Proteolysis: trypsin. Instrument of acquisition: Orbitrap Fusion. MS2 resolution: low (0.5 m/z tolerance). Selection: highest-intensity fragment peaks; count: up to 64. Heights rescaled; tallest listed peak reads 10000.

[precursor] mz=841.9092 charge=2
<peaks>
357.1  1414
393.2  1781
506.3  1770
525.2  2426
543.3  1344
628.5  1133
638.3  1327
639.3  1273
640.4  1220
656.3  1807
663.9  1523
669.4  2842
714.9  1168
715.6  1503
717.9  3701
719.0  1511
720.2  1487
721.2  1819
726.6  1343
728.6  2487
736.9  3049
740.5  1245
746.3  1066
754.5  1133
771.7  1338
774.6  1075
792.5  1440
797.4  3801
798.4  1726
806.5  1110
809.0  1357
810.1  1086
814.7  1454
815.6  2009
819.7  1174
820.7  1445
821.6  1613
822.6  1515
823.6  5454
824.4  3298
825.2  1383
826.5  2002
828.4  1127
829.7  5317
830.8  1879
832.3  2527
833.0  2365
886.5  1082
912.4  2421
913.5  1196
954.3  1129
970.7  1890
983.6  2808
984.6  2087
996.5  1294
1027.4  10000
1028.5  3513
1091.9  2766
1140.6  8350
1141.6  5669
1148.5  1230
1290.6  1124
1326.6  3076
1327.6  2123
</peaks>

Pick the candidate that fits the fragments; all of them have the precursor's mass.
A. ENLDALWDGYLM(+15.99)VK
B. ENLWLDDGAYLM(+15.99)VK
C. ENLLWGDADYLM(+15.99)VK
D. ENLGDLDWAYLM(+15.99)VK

Answer: B
Count the b and y ions that match: 13 for A, 17 for B, 12 for C and 9 for D.

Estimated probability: 0.99
Explained peaks:
m/z 357.1: b3
m/z 393.2: y3
m/z 506.3: y4
m/z 525.2: b4-H2O
m/z 543.3: b4
m/z 638.3: b5-H2O
m/z 656.3: b5
m/z 663.9: y11++
m/z 669.4: y5
m/z 740.5: y6
m/z 797.4: y7
m/z 798.4: y7 isotope
m/z 833.0: precursor-H2O++
m/z 912.4: y8
m/z 913.5: y8 isotope
m/z 1027.4: y9
m/z 1028.5: y9 isotope
m/z 1140.6: y10
m/z 1141.6: y10 isotope
m/z 1290.6: b11
m/z 1326.6: y11
m/z 1327.6: y11 isotope